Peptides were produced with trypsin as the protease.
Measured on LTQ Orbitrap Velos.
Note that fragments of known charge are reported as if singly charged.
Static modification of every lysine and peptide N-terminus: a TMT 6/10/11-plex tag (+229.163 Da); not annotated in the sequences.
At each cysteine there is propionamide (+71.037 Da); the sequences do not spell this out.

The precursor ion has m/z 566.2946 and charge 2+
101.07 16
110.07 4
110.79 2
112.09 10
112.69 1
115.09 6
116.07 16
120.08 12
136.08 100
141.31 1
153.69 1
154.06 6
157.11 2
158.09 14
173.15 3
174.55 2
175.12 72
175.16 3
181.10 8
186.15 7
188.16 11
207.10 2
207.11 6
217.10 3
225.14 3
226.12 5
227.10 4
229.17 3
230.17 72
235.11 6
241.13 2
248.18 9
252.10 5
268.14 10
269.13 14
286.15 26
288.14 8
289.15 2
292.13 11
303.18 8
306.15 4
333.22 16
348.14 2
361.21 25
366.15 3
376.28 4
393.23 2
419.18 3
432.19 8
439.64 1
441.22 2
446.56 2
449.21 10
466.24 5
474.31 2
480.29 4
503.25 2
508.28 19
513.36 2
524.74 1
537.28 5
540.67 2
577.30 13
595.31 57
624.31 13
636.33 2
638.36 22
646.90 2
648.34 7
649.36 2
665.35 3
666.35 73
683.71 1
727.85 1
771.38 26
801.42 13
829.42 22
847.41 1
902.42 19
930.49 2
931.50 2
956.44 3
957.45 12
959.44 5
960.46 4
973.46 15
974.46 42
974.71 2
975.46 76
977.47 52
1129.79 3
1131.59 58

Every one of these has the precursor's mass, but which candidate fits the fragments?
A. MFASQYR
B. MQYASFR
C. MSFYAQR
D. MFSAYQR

Selected: D, MFSAYQR. Count the b and y ions that match: 7 for A, 3 for B, 7 for C and 11 for D.

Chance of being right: 99%
Peak identities: 175.12 -> y1 +R | 303.18 -> y2 +Q | 466.24 -> y3 +Y | 537.28 -> y4 +A | 624.31 -> y5 +S | 771.38 -> y6 +F | 361.21 -> b1 +M | 508.28 -> b2 +F | 595.31 -> b3 +S | 666.35 -> b4 +A | 829.42 -> b5 +Y | 157.11 -> y1-H2O | 158.09 -> y1-NH3 | 286.15 -> y2-NH3 | 449.21 -> y3-NH3 | 577.30 -> b3-H2O | 648.34 -> b4-H2O | 333.22 -> a1 | 480.29 -> a2 | 638.36 -> a4 | 801.42 -> a5 | 1131.59 -> parent | 207.11 -> internal-FS-CO | 217.10 -> internal-FS-H2O | 235.11 -> internal-FS | 288.14 -> internal-FSA-H2O | 292.13 -> internal-YQ | 306.15 -> internal-FSA | 101.07 -> imm. Q | 112.09 -> imm. R-NH3 | 120.08 -> imm. F | 136.08 -> imm. Y | 230.17 -> cleaved tag